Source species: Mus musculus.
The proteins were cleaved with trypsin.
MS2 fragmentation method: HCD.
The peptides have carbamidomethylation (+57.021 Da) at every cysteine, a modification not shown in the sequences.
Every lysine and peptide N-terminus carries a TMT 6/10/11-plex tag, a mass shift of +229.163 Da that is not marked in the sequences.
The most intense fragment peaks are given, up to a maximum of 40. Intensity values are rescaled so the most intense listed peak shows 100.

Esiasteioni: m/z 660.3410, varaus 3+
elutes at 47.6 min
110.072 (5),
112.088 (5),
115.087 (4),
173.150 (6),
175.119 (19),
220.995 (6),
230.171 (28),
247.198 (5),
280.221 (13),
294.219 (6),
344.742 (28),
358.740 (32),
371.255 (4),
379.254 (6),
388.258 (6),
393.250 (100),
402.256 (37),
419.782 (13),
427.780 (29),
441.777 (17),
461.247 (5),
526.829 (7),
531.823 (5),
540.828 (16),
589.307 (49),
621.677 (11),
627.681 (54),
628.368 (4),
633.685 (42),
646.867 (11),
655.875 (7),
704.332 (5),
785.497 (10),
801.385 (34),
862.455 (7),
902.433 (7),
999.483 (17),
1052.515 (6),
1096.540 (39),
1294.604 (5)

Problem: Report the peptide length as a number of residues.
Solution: 14 residues.

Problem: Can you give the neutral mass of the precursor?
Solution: 1978.001 Da, which is the difference m/z − 1.00728 multiplied by 3.

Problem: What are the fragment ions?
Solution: 175.119 y1; 461.247 y5; 589.307 y6; 704.332 y7; 801.385 y8; 902.433 y9; 999.483 y10; 1096.540 y11; 294.219 b1(2+); 358.740 b2(2+); 1294.604 y13-98; 785.497 b3-98; 393.250 b3-98(2+); 441.777 b4-98(2+); 540.828 b6-98(2+); 646.867 b8-98(2+); 627.681 parent-98(3+); 112.088 imm R-17; 230.171 cleaved tag

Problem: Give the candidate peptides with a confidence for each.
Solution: KES(+79.97)PPTPDQGAASR
Reliability: almost certain, 99%

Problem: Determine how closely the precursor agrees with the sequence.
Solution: The calculated m/z comes out at 660.3382, for an error of +4.3 ppm.